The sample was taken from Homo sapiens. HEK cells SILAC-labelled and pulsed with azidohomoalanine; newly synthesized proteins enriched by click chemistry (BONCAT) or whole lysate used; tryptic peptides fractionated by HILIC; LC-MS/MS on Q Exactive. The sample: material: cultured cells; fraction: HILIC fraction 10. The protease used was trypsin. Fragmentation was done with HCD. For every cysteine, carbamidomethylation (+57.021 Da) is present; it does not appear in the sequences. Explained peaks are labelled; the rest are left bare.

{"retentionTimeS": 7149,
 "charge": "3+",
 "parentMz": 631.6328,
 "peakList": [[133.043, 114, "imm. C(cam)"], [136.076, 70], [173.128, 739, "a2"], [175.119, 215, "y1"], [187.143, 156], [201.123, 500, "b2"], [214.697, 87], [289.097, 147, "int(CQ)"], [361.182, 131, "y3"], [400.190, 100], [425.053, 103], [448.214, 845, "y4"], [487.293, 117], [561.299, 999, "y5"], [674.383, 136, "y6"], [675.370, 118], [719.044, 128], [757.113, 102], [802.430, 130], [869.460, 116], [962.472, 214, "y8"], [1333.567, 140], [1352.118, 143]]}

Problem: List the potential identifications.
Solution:
1. SLMDLANDACQLLSGER - confident, 99%

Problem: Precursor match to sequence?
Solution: The calculated m/z is 631.6329, so the error is -0.1 ppm.

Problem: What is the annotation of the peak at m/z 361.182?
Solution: m/z 361.182 represents y3, namely the last 3 residues (GER), charge 1+.